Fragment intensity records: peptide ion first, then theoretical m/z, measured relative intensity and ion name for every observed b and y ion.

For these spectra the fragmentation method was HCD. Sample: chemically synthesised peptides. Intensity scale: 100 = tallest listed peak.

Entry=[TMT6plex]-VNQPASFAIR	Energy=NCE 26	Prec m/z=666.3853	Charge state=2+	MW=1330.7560
175.119:79 y1
288.203:4 y2
329.239:66 b1
359.240:4 y3
443.282:28 b2
506.309:4 y4
571.340:69 b3
593.341:5 y5
664.378:3 y6
739.430:18 b5
761.430:77 y7
826.462:21 b6
889.489:20 y8
973.530:20 b7
1003.532:100 y9
1044.568:54 b8
1157.652:52 b9

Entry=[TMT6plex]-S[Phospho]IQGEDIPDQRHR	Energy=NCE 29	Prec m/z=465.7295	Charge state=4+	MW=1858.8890
175.119:22 y1
270.144:2 y6^3
298.672:55 y4^2
312.178:3 y2
356.186:2 y5^2
397.169:8 b1
404.712:82 y6^2
461.254:68 y7^2
510.253:8 b2
518.768:62 y8^2
583.289:15 y9^2
596.338:3 y4
611.800:100 y10^2
638.311:12 b3
695.333:5 b4
711.365:3 y5
808.417:2 y6
939.402:3 b6

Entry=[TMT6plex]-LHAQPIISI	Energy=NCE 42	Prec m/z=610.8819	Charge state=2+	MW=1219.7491
110.071:2 imm H
132.102:4 y1
219.134:9 y2
340.208:100 b4^2
343.254:14 b1
388.734:8 b5^2
445.276:1 b6^2
480.313:23 b2
551.350:30 b3
679.409:36 b4
776.462:1 b5
889.546:1 b6

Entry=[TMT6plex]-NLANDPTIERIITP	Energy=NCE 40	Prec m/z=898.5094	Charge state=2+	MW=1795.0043
116.071:11 y1
217.118:9 y2
344.213:90 b1
457.297:42 b2
528.334:26 b3
599.388:12 y5
642.377:19 b4
677.370:12 b10^2
728.430:3 y6
733.912:4 b11^2
757.404:100 b5
790.454:3 b12^2
840.978:3 b13^2
942.562:24 y8
955.505:12 b7
1039.615:68 y9
1068.589:3 b8
1154.642:2 y10
1197.631:4 b9
1268.684:1 y11
1339.722:3 y12
1452.806:2 y13

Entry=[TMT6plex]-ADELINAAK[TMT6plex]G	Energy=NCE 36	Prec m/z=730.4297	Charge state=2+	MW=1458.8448
301.207:33 b1
416.234:100 b2
433.297:46 y2
504.334:43 y3
545.277:81 b3
575.371:37 y4
658.361:89 b4
689.414:73 y5
692.914:51 b9^2
771.445:56 b5
802.498:39 y6
885.488:37 b6
915.582:20 y7
956.525:32 b7
1027.562:24 b8
1044.625:27 y8
1159.652:11 y9

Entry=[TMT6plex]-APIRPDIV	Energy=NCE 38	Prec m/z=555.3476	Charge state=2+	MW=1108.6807
118.086:1 y1
231.170:3 y2
301.207:24 b1
334.226:15 b4^2
398.260:2 b2
440.266:100 b6^2
443.250:4 y4
496.808:5 b7^2
511.344:8 b3
809.488:17 y7

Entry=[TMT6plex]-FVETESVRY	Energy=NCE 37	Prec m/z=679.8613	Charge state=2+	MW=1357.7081
182.081:9 y1
338.182:13 y2
377.239:75 b1
437.251:7 y3
476.307:45 b2
524.283:51 y4
589.324:32 b8^2
605.350:90 b3
653.325:11 y5
706.397:57 b4
754.373:56 y6
835.440:100 b5
883.416:29 y7
922.472:84 b6
982.484:50 y8
1021.540:26 b7

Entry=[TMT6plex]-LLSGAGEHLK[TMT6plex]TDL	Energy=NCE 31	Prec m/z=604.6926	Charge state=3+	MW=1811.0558
478.292:42 y6^2
497.780:100 b8^2
554.322:25 b9^2
600.392:17 b4
671.429:8 b5
705.434:58 y4
728.450:17 b6
818.518:42 y5
857.493:58 b7

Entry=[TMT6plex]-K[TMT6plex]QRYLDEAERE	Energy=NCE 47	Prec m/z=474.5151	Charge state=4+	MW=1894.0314
148.060:15 y1
291.201:27 b3^3
294.218:41 b1^2
304.162:45 y2
345.555:4 b4^3
358.247:41 b2^2
383.250:4 b5^3
421.592:71 b6^3
433.204:16 y3
436.298:4 b3^2
464.606:11 b7^3
504.241:100 y4
517.829:7 b4^2
531.300:3 b9^3
574.371:6 b5^2
583.333:3 b10^3
587.428:3 b1
631.885:31 b6^2
633.284:40 y5
696.406:12 b7^2
748.311:22 y6
861.395:8 y7
1024.458:7 y8

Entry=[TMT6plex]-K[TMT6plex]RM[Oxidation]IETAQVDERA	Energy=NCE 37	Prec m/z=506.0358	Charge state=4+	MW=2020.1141
246.156:13 y2
248.515:3 b2^3
294.218:1 b1^2
297.526:1 b3^3
372.268:2 b2^2
375.199:100 y3
378.235:7 b5^3
411.918:8 b6^3
435.597:7 b7^3
478.283:14 b8^3
490.226:45 y4
549.648:6 b10^3
566.849:6 b5^2
589.294:32 y5
617.373:9 b6^2
652.892:12 b7^2
716.921:9 b8^2
788.390:4 y7
889.437:2 y8

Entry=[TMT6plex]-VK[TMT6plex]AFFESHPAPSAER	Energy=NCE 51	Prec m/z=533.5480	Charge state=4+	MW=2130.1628
175.119:88 y1
280.145:18 y5^2
304.162:5 y2
329.239:27 b1
343.752:31 b2^2
375.199:14 y3
379.270:65 b3^2
452.805:100 b4^2
462.231:44 y4
526.339:46 b5^2
559.283:96 y5
590.860:55 b6^2
614.291:2 y11^2
630.321:30 y6
634.376:11 b7^2
686.497:13 b2
727.373:37 y7
757.534:11 b3
904.602:8 b4
1051.670:4 b5
1180.713:3 b6

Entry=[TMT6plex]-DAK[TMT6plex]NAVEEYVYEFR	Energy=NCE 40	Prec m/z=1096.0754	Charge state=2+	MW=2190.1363
175.119:76 y1
322.187:93 y2
345.197:65 b1
416.234:12 b2
451.230:9 y3
593.845:40 b7^2
614.293:11 y4
658.367:100 b8^2
713.362:7 y5
739.898:45 b9^2
773.492:10 b3
789.432:19 b10^2
876.425:26 y6
887.535:24 b4
923.980:26 y13^2
958.572:15 b5
1005.468:15 y7
1057.641:10 b6
1134.510:10 y8
1186.683:9 b7
1304.616:11 y10
1315.726:14 b8
1418.659:7 y11
1478.789:9 b9
1775.917:4 y12

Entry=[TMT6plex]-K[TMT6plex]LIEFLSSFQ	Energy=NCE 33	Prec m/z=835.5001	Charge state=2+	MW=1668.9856
147.076:62 y1
294.145:49 y2
381.177:12 y3
468.209:17 y4
545.357:71 b5^2
581.293:5 y5
587.428:13 b1
601.899:93 b6^2
645.415:99 b7^2
688.931:100 b8^2
700.512:11 b2
728.361:4 y6
762.466:49 b9^2
813.596:14 b3
942.639:24 b4
1089.707:23 b5
1202.791:32 b6
1289.823:19 b7
1376.855:15 b8
1523.924:5 b9